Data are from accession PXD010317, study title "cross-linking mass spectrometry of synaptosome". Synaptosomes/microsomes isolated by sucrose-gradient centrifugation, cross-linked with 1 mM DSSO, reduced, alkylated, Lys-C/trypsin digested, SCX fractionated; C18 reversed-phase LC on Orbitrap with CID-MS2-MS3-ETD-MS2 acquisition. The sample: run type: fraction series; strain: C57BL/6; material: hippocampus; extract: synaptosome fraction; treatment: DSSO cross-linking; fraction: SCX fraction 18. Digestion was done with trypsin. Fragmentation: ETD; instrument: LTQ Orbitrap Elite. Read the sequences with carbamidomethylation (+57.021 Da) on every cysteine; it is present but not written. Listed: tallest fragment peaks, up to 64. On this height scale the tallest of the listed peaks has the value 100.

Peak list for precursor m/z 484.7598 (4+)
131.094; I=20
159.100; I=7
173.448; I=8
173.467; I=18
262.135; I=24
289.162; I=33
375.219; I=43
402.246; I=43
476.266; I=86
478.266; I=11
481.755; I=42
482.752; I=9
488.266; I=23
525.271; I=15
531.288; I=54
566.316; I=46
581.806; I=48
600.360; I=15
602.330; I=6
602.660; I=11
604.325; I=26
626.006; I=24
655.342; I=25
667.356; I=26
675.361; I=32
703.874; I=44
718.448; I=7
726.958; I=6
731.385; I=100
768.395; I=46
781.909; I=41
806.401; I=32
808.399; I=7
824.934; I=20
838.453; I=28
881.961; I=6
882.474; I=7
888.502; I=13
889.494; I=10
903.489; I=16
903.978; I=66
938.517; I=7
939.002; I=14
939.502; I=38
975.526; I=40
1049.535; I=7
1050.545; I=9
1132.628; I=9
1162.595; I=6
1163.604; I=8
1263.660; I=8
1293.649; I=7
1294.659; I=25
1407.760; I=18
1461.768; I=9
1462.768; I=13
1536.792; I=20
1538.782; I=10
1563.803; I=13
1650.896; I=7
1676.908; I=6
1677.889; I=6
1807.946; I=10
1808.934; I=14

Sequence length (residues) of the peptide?
Residue count: 16.

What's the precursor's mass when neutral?
With 1.00728 as the proton mass, (m/z − 1.00728) × 4 = 1935.010 Da.

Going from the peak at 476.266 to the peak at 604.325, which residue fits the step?
The gap comes to 128.059. The residue that fits is glutamine (Q), residue mass 128.059.

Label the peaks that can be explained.
131.094 (z1 +K), 262.135 (z2 +M), 375.219 (z3 +I), 476.266 (z4 +T), 604.325 (z5 +Q), 675.361 (z6 +A), 806.401 (z7 +M), 481.755 (z8++ +R), 1049.535 (z9 +S), 525.271 (z9++), 1293.649 (z11 +FP), 703.874 (z12++ +I), 768.395 (z13++ +E), 824.934 (z14++ +I), 602.330 (z15+++ +R), 289.162 (c2 +DR), 402.246 (c3 +I), 531.288 (c4 +E), 888.502 (c7 +IFP), 975.526 (c8 +S), 488.266 (c8++), 566.316 (c9++ +R), 667.356 (c11++ +MA), 1461.768 (c12 +Q), 731.385 (c12++), 781.909 (c13++ +T), 838.453 (c14++ +I), 903.978 (c15++ +M), 1050.545 (z9+H), 1294.659 (z11+H), 1536.792 (z13+H), 602.660 (z15+++ M+1), 1462.768 (c12 M+1)

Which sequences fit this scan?
DRIEIFPSRMAQTIMK
Confidence: 0.99

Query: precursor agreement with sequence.
Error in ppm: +1.6 (calculated m/z 484.7590).

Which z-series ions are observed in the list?
z1, z2, z3, z4, z5, z6, z7, z8, z9, z11, z12, z13, z14 and z15.

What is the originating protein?
V-type proton ATPase subunit D (Atp6v1d, P57746), residues 5 to 20.